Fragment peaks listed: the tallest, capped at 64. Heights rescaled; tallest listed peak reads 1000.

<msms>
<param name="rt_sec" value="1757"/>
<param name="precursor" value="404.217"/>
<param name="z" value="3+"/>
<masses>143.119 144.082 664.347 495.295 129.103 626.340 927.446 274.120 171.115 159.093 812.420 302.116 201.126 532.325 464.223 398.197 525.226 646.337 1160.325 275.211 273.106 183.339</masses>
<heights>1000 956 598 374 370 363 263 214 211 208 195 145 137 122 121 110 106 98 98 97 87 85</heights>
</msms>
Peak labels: y2 +KK at 275.211; y4 +GY at 495.295; y5 +M at 626.340; y6 +W at 812.420; y7 +D at 927.446; y7++ at 464.223; b2 +GL at 171.115; y1-H2O at 129.103; y6-NH3++ at 398.197; a2 at 143.119; int DW-CO at 274.120; int DW at 302.116; imm. W at 159.093
Peptide call: GLIDWMGYKK (99%)
Mods: none
Monoisotopic mass: 1209.6216 Da
Share of listed intensity explained: 62%
Order not fixed by the main ion series: G1-L2, G7-Y8

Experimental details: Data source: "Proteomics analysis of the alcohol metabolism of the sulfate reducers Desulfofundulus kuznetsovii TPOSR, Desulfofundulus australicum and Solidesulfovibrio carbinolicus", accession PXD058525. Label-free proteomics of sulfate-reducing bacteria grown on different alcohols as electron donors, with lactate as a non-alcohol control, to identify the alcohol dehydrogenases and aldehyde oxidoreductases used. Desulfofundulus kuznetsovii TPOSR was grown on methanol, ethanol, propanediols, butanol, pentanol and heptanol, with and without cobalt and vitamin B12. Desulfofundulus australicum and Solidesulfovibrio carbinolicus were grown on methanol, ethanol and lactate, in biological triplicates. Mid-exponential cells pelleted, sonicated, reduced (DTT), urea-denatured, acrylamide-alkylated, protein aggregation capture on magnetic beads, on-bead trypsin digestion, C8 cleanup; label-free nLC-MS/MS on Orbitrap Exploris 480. The sample: material: cells; genotype: wild type; treatment: electron donor: ethanol; dose: 20 mM; medium: sulfate basal medium with cobalt and vitamin B12; time: mid-exponential phase. The peptides result from digestion with trypsin. Instrument: Orbitrap Exploris 480, HCD.